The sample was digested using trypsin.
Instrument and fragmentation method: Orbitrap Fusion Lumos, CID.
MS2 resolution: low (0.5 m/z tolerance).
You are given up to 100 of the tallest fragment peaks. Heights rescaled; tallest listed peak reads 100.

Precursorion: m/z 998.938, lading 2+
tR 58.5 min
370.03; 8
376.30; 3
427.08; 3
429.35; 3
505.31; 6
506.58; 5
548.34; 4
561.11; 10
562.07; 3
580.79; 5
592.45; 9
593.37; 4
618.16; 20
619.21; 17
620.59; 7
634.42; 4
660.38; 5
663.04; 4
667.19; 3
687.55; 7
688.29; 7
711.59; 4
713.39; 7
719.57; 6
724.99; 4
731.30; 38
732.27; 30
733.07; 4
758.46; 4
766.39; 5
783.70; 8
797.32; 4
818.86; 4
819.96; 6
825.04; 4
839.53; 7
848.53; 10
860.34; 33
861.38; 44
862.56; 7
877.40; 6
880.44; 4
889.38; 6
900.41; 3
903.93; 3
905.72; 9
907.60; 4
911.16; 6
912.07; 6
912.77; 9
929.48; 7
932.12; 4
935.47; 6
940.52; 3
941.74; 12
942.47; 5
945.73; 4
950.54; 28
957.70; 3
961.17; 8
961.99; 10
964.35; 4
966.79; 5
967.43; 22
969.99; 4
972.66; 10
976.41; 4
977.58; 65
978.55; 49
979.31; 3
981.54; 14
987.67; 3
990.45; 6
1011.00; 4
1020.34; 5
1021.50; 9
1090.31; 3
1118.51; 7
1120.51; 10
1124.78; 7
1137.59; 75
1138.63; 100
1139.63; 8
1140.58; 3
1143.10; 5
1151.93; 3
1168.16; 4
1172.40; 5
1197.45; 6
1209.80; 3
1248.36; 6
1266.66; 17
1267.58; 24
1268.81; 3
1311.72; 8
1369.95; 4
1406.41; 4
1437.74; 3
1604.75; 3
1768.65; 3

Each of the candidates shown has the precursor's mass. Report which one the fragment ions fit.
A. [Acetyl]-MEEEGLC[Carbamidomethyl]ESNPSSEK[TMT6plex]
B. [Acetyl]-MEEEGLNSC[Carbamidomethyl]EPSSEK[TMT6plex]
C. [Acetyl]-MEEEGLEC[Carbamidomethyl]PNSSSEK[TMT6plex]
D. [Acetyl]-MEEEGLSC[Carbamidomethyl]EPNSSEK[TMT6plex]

Result: C, [Acetyl]-MEEEGLEC[Carbamidomethyl]PNSSSEK[TMT6plex].

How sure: firm
Peak assignments: 376.30 (y1), 505.31 (y2), 561.11 (b4), 562.07 (b4 iso1), 592.45 (y3), 593.37 (y3 iso1), 618.16 (b5), 713.39 (b6-H2O), 731.30 (b6), 766.39 (y5), 783.70 (y12++), 860.34 (b7), 880.44 (y6), 912.77 (y14++), 977.58 (y7), 978.55 (y7 iso1), 1020.34 (b8), 1120.51 (y8-NH3), 1137.59 (y8), 1266.66 (y9)